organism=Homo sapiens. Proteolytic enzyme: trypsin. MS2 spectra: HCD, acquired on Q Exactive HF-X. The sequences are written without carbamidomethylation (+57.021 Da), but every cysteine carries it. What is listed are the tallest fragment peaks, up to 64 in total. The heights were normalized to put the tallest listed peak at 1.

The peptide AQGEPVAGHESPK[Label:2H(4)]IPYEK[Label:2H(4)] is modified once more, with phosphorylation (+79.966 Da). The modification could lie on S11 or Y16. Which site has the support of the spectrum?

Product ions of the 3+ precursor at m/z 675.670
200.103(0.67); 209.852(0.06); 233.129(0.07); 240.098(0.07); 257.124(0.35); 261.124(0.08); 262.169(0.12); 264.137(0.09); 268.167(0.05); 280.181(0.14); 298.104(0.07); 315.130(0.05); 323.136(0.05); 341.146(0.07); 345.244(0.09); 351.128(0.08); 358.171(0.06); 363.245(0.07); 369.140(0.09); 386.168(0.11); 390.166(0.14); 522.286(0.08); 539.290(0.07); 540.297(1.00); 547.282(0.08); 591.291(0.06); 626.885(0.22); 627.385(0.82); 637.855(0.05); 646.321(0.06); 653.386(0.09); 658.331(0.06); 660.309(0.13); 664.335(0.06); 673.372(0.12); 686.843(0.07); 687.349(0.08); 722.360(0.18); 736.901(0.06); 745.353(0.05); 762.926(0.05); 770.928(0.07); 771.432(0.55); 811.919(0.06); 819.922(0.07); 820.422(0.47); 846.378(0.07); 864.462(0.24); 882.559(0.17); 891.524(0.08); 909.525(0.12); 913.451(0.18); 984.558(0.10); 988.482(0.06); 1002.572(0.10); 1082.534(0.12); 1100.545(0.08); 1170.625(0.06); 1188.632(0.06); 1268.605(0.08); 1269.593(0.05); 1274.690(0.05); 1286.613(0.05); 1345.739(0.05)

Looking at y4 at 540.297, y5 at 653.386 and y7 at 882.559, the match is with S11, not with Y16. S11 carries the modification: AQGEPVAGHES[Phospho]PK[Label:2H(4)]IPYEK[Label:2H(4)].

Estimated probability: 99%
Explained peaks: 200.103 b2; 233.129 int PY-CO; 240.098 b3-NH3; 257.124 b3; 261.124 int PY; 262.169 y2-H2O; 268.167 int PVA; 280.181 y2; 315.130 int QGE; 358.171 a4; 369.140 b4-NH3; 386.168 b4; 390.166 int PYE; 522.286 y4-H2O; 540.297 y4; 591.291 int PVAGHE; 637.855 y11-H3PO4 2+; 653.386 y5; 658.331 y10 2+; 673.372 y12-H3PO4 2+; 686.843 y11 2+; 687.349 y11 2+ iso1; 722.360 y12 2+; 771.432 y14-H3PO4 2+; 820.422 y14 2+; 864.462 y16-H3PO4 2+; 882.559 y7; 913.451 y16 2+; 1274.690 y11-H3PO4; 1345.739 y12-H3PO4